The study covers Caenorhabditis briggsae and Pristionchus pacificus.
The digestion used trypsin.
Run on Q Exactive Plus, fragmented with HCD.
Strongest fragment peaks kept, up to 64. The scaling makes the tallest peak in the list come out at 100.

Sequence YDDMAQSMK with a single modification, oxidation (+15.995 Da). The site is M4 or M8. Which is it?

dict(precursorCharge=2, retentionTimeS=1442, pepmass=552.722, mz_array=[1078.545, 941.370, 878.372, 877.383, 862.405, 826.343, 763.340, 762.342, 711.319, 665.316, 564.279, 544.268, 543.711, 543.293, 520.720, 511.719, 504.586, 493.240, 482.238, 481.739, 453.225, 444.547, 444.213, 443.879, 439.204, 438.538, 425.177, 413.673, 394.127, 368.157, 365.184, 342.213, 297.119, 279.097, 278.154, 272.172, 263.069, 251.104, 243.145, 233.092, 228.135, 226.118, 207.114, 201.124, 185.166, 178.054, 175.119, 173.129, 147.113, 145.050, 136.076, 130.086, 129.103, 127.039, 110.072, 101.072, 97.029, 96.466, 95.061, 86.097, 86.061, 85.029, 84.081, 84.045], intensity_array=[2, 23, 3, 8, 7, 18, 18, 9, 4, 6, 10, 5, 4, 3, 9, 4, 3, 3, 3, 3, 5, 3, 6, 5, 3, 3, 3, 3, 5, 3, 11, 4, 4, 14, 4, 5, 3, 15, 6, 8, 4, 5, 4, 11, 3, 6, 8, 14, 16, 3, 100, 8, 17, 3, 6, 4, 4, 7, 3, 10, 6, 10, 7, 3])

M4 bears the modification, and the peptide is YDDM[+15.9949]AQSMK. Checked against y(2) at 278.154, y(3) at 365.184 and y(5) at 564.279: M4 fits, no fit for M8.

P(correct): 99%
Interpreted peaks:
84.045  immonium Q-NH3
84.081  immonium K-NH3
101.072  immonium Q
129.103  y(1)-H2O
130.086  y(1)-NH3
136.076  immonium Y
147.113  y(1)
251.104  a(2)
263.069  internal DM[+15.9949]
278.154  y(2)
279.097  b(2)
365.184  y(3)
394.127  b(3)
413.673  y(7)^2
493.240  y(4)
520.720  precursor-CH4SO^2
543.711  precursor-H2O^2
564.279  y(5)
711.319  y(6)
762.342  y(7)-CH4SO
826.343  y(7)
941.370  y(8)